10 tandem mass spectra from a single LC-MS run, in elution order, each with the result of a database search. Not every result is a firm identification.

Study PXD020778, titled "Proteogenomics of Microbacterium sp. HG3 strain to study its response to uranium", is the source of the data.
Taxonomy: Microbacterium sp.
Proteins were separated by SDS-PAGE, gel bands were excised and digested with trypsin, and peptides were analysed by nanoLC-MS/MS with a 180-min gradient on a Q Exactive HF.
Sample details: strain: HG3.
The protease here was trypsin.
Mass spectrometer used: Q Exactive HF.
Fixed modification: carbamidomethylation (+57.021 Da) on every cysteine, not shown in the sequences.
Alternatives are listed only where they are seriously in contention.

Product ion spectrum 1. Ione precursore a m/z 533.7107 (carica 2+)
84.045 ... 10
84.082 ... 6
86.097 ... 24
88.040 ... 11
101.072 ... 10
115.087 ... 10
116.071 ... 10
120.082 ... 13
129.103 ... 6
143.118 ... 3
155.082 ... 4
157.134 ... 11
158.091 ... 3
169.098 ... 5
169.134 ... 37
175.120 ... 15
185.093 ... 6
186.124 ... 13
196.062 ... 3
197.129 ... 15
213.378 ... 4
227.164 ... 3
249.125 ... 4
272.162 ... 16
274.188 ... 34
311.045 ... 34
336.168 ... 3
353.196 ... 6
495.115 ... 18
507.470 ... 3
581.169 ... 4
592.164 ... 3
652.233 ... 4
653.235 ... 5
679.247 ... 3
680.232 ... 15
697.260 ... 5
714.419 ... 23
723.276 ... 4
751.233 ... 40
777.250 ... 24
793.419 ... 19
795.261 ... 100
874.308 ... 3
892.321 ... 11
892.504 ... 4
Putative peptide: unassigned

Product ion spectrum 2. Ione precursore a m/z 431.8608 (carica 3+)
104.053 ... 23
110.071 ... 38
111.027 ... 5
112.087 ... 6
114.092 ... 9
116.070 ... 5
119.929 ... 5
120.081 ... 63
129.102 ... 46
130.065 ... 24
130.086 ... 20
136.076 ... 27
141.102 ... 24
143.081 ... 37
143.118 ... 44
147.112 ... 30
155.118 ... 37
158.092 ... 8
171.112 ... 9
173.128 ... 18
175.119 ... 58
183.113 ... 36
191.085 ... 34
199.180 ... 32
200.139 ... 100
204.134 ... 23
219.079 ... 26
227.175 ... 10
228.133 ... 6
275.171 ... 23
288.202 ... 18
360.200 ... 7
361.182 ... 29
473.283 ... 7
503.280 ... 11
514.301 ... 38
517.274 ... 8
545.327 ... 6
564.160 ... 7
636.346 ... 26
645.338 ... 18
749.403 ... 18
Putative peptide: unidentified

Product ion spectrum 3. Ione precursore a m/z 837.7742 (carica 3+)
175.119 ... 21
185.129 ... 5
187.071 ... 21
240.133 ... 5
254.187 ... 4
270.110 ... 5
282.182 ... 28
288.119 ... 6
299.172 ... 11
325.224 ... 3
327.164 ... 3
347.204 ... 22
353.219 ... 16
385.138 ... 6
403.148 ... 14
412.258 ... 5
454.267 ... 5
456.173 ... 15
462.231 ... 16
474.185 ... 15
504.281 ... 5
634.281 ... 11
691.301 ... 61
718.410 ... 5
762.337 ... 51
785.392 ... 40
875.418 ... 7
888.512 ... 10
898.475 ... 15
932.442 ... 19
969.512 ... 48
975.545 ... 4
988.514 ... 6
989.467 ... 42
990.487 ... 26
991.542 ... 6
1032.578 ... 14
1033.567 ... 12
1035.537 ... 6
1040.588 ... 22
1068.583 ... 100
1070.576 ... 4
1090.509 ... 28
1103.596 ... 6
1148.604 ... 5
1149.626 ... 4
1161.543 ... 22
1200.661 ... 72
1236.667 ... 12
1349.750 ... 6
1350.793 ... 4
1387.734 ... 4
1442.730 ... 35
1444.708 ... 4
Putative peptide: no peptide assigned
Part of the spectrum fits: DATDAPAGSGLTITLDR, charge 2, m/z 837.42; its peaks: y1 175.119, b2 187.071, b3 288.119, b4 403.148, b5 474.185, y4 504.281, y6 718.410, y8 888.512, y9 975.545, y12 1200.661

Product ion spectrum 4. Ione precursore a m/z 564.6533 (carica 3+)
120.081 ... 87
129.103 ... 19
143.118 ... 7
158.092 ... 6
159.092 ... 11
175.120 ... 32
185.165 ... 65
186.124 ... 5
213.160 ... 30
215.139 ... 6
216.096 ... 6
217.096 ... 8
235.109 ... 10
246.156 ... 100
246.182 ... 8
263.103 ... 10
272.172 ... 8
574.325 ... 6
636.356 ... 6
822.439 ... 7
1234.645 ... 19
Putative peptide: no confident match

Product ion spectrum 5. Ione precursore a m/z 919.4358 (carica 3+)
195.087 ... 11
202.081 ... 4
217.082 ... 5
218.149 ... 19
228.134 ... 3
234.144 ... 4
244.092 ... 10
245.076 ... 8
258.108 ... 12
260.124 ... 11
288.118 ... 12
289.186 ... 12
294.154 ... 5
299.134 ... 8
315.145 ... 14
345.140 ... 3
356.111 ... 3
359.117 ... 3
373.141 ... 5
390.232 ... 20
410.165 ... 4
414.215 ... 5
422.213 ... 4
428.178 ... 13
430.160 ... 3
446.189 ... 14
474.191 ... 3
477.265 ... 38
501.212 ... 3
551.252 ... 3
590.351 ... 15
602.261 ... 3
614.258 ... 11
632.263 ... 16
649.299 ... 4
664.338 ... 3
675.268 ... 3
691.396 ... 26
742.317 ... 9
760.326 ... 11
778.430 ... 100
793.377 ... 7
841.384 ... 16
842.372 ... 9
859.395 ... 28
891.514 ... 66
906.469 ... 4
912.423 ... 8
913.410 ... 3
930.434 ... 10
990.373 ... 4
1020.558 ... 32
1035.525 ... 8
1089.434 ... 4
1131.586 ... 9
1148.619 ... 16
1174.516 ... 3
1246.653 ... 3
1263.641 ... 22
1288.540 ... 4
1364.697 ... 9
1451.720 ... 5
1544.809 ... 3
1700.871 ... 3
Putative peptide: none found

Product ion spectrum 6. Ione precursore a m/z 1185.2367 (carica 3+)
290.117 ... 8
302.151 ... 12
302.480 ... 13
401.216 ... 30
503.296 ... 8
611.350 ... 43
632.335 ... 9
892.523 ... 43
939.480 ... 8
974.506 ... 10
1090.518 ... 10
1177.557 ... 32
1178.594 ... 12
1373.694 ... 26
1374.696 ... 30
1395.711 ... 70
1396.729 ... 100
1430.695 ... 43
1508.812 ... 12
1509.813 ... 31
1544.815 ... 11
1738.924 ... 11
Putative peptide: no confident match

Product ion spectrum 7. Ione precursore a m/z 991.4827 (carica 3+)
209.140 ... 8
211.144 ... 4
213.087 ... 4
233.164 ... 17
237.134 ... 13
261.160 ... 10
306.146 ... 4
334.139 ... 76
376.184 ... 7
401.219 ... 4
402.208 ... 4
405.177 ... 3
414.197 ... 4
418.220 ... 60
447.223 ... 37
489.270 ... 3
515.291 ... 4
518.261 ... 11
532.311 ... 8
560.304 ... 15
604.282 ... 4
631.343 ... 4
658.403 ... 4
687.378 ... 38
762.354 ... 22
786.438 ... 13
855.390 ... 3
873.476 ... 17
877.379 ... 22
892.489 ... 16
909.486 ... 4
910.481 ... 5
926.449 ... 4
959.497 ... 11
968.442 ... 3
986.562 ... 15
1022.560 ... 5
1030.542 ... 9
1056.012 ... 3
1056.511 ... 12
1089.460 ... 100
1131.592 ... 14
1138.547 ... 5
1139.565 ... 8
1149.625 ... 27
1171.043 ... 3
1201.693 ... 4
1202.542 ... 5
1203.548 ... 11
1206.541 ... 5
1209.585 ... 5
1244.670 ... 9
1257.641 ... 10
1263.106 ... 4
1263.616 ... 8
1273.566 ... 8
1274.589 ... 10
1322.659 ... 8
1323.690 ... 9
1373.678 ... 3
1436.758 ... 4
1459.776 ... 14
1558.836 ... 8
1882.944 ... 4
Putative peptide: no reliable match
Part of the spectrum fits: HVVDDKVVPIVGGVVGSALTAWDVANAKR, charge 3, m/z 991.55; its peaks: b2 237.134, y6 658.403, b8 892.489, y9 1030.542, y10 1131.592, b11 1201.693, y11 1244.670, y15 1558.836

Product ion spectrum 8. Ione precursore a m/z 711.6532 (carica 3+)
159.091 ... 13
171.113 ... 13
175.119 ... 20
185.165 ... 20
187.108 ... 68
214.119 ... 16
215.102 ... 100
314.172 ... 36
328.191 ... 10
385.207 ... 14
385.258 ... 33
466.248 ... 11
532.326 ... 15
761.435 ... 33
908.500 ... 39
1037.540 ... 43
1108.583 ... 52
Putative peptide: unidentified

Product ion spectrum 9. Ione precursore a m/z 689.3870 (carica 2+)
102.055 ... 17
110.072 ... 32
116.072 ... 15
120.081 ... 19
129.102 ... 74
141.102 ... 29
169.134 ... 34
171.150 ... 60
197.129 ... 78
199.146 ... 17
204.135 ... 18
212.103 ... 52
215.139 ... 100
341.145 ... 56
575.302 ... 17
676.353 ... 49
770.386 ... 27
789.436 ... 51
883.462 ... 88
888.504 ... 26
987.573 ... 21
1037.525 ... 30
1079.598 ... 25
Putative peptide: not identified
Part of the spectrum fits: FAEHSVVIPVVVITELEGK, charge 3, m/z 689.39; its peaks: y2 204.135, y5 575.302, y6 676.353, b7 770.386, y7 789.436, b8 883.462, y8 888.504, y9 987.573

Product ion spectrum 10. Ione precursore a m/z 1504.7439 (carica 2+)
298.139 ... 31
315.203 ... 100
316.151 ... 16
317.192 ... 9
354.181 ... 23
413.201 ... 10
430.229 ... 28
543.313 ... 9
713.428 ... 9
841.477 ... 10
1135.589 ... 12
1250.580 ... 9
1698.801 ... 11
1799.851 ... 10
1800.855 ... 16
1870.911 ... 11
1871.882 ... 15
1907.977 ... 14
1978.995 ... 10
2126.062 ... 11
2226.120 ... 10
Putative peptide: no peptide assigned
Part of the spectrum fits: VSELPAGQGLNAATGEYVDM[Oxidation]FGAGIIDPAK, charge 2, m/z 1504.24; its peaks: y3 315.203, b3 316.151, y4 430.229, y5 543.313, y9 841.477, y11 1135.589, y16 1698.801, y17 1799.851